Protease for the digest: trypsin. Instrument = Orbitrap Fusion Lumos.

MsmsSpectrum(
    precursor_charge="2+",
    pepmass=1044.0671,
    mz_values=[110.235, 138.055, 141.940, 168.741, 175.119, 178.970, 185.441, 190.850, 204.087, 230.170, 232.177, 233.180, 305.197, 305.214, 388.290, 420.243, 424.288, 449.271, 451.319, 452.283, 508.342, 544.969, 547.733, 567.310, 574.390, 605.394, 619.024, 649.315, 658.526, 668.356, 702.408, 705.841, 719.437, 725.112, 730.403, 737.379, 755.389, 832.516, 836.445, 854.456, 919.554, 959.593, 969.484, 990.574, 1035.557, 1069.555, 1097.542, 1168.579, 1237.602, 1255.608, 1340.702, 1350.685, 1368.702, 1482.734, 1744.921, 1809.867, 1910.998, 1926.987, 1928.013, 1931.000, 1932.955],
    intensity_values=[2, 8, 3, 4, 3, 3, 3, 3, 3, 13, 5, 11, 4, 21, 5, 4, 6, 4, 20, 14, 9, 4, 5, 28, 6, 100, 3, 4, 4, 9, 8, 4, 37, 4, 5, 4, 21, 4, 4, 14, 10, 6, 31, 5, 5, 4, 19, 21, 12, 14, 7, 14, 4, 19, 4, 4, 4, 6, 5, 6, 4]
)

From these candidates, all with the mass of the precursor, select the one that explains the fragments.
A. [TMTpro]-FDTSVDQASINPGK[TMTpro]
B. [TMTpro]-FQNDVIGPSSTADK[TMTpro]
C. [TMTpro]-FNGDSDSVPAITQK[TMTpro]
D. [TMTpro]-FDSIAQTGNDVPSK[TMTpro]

Selected: A, [TMTpro]-FDTSVDQASINPGK[TMTpro]. The counts of b and y ions that match are 17 for A, 2 for B, 2 for C and 3 for D.

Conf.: confident, 99%
Fragment matches: cleaved tag (305.214), a_1 (424.288), y_1 (451.319), b_1 (452.283), y_2 (508.342), b_2 (567.310), y_3 (605.394), b_3 (668.356), y_4-NH3 (702.408), y_4 (719.437), b_4-H2O (737.379), b_4 (755.389), y_5 (832.516), b_5-H2O (836.445), b_5 (854.456), y_6 (919.554), b_6 (969.484), prec-NH3++ (1035.557), b_7 (1097.542), b_8 (1168.579), b_9-H2O (1237.602), b_9 (1255.608), a_10 (1340.702), b_10-H2O (1350.685), b_10 (1368.702), b_11 (1482.734)